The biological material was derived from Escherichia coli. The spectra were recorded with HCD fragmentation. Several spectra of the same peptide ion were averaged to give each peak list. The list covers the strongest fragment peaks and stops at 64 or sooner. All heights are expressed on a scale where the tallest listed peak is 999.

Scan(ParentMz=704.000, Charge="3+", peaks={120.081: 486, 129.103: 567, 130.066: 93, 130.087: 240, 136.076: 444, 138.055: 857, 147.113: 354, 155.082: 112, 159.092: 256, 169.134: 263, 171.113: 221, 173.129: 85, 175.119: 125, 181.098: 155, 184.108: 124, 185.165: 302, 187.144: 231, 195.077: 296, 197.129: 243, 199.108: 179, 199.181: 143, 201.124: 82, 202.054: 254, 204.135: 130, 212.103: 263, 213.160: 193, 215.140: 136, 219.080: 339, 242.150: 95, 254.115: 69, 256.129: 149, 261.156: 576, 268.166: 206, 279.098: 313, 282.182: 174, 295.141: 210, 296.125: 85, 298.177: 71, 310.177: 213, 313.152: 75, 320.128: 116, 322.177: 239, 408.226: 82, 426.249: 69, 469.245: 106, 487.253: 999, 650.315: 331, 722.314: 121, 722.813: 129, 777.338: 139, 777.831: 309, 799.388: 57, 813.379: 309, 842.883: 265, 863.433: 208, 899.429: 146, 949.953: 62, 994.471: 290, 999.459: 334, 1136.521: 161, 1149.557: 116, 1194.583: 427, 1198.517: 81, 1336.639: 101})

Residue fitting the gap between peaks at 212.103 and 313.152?
The residue mass of threonine (T) is 101.048, which matches the gap of 101.049.

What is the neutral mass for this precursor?
It comes to 2108.978 Da, via (m/z − 1.00728) × 3.

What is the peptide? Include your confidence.
- NPTLLQC(+57.02)FHWYYPEGGK, probability 99%

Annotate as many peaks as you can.
y5 487.253; y3 261.156; y1-18 129.103; imm F 120.081; imm Y 136.076; y1 147.113; y8 999.459; y6 650.315; y7 813.379; y12-17(2+) 777.831; b2-17 195.077; y13(2+) 842.883; b2 212.103; imm W 159.092; int TL-18 197.129; y1-17 130.087; int TL-28 187.144; int PT-28 171.113; b3-18 295.141; int PT 199.108; y9 1136.521; int PT-18 181.098; y14(2+) 899.429; y12-18(2+) 777.338; int TL 215.140; y2 204.135; y11(2+) 13C 722.813; a2 184.108; y11(2+) 722.314; y5-18 469.245; int LQ 242.150; b3-17 296.125; b4-18 408.226; b3 313.152; y15(2+) 949.953

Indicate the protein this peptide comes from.
Cytoplasmic alpha-amylase (amyA, P26612), residues 3 to 19.

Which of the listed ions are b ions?
b2 and b3.

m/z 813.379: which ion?
It is y7 at m/z 813.379: the last 7 residues (YYPEGGK), charge 1+.

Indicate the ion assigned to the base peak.
At m/z 487.253: y5, corresponding to the last 5 residues (PEGGK), charge 1+.